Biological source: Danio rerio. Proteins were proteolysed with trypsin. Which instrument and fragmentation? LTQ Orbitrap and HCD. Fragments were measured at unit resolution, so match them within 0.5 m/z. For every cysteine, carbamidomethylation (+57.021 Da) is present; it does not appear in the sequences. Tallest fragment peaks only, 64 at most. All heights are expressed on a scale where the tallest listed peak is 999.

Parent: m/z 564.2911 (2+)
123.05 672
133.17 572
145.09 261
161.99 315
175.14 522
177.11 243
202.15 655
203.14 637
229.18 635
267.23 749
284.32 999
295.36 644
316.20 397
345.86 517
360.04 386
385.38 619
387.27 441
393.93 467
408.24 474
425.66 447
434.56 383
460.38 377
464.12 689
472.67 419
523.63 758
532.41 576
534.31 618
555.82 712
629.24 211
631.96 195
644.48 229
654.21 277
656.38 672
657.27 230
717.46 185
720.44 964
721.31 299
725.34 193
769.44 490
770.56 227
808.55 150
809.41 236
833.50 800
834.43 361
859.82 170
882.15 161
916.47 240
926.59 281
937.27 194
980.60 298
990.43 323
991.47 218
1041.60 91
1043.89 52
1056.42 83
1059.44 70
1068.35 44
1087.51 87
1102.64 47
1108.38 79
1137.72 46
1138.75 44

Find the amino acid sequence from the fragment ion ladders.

With a charge of 2+, the precursor at m/z 564.2911 amounts to 1126.568 Da as a neutral molecule.

y-ion series, C-terminus onward, starting at 19.018 (water plus a proton):
y1 175.14: +156.12 = R
y3 387.27: +212.13 = perhaps D + P, or L/I + V (order unknown)
y4 534.31: +147.04 = maybe F, or M(+15.99)
y5 720.44: +186.13 = W
y6 833.50: +113.06 = L/I
y7 980.60: +147.10 = F
Beyond the last y ion, up to the whole peptide (MH+): 146.97 = maybe F, or M(+15.99)

Together the steps give [146.97]FLW[147.04][212.13]R, with each open stretch written as its mass. L = Leu or Ile.

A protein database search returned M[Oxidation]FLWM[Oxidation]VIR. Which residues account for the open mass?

Gap 146.97 -> M[Oxidation] (147.035)
Gap 147.04 -> M[Oxidation] (147.035)
Gap 212.13 -> VI (212.152)
The peptide's calculated mass is 1126.567 Da.

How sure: 0.99
Ion assignments: y1 at 175.14; y3 at 387.27; y4 at 534.31; y5 at 720.44; y6 at 833.50; y7 at 980.60; b3 at 408.24; a2 at 267.23; y5 iso1 at 721.31; y6 iso1 at 834.43